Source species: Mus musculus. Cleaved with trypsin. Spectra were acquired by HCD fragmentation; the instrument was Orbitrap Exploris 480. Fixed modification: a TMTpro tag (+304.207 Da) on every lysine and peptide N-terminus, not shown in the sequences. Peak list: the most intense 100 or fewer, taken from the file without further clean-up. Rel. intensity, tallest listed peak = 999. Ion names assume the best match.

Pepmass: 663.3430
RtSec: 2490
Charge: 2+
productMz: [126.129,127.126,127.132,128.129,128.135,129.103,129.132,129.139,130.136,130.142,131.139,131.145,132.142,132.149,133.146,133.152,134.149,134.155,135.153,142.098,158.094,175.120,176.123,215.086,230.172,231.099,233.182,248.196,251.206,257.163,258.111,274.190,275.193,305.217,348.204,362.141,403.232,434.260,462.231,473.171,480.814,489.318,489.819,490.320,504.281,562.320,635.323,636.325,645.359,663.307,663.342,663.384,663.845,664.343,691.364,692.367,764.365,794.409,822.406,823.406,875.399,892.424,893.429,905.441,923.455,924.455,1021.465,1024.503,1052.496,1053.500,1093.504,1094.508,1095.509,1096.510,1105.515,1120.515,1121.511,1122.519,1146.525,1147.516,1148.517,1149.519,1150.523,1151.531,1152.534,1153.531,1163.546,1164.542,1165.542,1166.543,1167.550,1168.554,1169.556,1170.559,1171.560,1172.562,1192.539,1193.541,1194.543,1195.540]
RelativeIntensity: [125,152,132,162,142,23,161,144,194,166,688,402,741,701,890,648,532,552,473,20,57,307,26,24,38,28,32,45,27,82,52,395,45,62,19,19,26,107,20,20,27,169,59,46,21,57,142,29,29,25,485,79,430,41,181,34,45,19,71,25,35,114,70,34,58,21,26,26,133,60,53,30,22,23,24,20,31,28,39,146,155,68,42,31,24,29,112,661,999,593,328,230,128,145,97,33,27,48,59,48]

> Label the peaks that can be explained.
126.129 reporter | 127.126 reporter | 127.132 reporter | 128.129 reporter | 128.135 reporter | 129.132 reporter | 129.139 reporter | 130.136 reporter | 130.142 reporter | 131.139 reporter | 131.145 reporter | 132.142 reporter | 132.149 reporter | 133.146 reporter | 133.152 reporter | 134.149 reporter | 134.155 reporter | 135.153 reporter | 158.094 y1-NH3 | 175.120 y1 | 176.123 y1 isotope | 257.163 y2-NH3 | 274.190 y2 | 275.193 y2 isotope | 305.217 whole tag | 362.141 int EMT | 403.232 y3 | 434.260 b1 | 504.281 y4 | 562.320 b2 | 635.323 y5 | 636.325 y5 isotope | 663.342 parent++ | 663.845 parent++ isotope | 664.343 parent++ 2nd isotope | 691.364 b3 | 692.367 b3 isotope | 764.365 y6 | 794.409 a4 | 822.406 b4 | 823.406 b4 isotope | 875.399 y7-NH3 | 892.424 y7 | 893.429 y7 isotope | 905.441 b5-H2O | 923.455 b5 | 924.455 b5 isotope | 1024.503 a6 | 1052.496 b6 | 1053.500 b6 isotope

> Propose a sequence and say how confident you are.
1. EQEMTEVR - 99%

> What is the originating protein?
Lamin-B2 (Lmnb2, P21619), residues 335 to 342.

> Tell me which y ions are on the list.
y1, y2, y3, y4, y5, y6 and y7.